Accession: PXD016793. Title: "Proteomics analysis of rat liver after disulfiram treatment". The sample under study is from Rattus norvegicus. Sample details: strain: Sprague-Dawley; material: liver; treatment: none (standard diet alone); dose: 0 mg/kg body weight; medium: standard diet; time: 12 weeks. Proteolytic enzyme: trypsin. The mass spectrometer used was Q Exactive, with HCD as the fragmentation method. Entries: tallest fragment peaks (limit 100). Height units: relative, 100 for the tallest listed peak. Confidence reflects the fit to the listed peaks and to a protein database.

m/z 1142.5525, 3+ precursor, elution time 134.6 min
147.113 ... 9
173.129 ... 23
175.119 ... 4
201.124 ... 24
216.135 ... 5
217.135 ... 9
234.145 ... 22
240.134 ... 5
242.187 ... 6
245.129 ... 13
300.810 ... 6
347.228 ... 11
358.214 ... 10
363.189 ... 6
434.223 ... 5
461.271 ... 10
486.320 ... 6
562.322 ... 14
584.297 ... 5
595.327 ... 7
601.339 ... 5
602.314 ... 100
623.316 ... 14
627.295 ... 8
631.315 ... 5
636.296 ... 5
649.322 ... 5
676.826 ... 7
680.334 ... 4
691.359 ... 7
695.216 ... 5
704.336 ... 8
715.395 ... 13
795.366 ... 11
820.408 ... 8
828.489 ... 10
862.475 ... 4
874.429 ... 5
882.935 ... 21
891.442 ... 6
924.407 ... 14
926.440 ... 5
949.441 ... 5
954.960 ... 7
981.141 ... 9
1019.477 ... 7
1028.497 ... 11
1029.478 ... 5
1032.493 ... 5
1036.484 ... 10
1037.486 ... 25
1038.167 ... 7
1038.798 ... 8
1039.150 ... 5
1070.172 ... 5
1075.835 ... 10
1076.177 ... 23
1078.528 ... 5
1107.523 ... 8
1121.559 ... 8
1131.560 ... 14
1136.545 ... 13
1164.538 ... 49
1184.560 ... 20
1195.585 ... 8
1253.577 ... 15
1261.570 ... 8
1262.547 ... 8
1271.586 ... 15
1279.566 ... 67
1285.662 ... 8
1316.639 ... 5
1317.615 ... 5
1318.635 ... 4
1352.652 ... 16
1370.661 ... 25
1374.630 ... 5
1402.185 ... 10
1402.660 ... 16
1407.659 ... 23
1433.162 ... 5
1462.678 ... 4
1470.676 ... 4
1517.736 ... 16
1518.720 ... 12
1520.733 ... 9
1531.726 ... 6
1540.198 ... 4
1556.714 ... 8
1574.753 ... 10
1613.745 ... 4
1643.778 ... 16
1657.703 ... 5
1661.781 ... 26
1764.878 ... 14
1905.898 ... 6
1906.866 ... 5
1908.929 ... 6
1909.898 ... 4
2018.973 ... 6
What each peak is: 147.113 -> y1, 173.129 -> a2, 201.124 -> b2, 216.135 -> y2-H2O, 217.135 -> internal PF-CO, 234.145 -> y2, 242.187 -> internal LK, 245.129 -> internal PF, 347.228 -> y3, 358.214 -> internal PFL, 461.271 -> y4, 562.322 -> y5, 601.339 -> internal PFLKD, 623.316 -> b6, 627.295 -> b12-H2O^2+, 636.296 -> b12^2+, 676.826 -> b13-H2O^2+, 680.334 -> b7, 691.359 -> y6, 704.336 -> y13^2+, 795.366 -> b8, 820.408 -> y7, 874.429 -> y16-NH3^2+, 882.935 -> y16^2+, 924.407 -> b9, 926.440 -> y17^2+, 949.441 -> y8, 954.960 -> y18^2+, 1019.477 -> b10-H2O, 1028.497 -> y19^2+, 1036.484 -> y9, 1037.486 -> b10, 1107.523 -> y10, 1121.559 -> y21^2+, 1131.560 -> b21^2+, 1136.545 -> parent-H2O^3+, 1164.538 -> y11, 1184.560 -> b11, 1195.585 -> b23^2+, 1253.577 -> b12-H2O, 1261.570 -> y12-H2O, 1262.547 -> y12-NH3, 1271.586 -> b12, 1279.566 -> y12, 1352.652 -> b13-H2O, 1370.661 -> b13, 1402.185 -> y26^2+, 1407.659 -> y13, 1470.676 -> y27^2+, 1517.736 -> b14, 1520.733 -> y14, 1531.726 -> b29-NH3^2+, 1540.198 -> b29^2+, 1556.714 -> y29^2+, 1574.753 -> b15, 1643.778 -> b16-H2O, 1661.781 -> b16, 1764.878 -> y16, 1905.898 -> b18, 1908.929 -> y18, 2018.973 -> b19
Shortlist:
1. TVIGDHGDELFSVFGSPFLKDGASEEETNLSK, possible
2. TVIGDHGDEIFSVFGSPFLKDGASEEETNLSK, possible
Mass alone cannot separate the I and L versions.
Precursor neutral mass: 3424.636 Da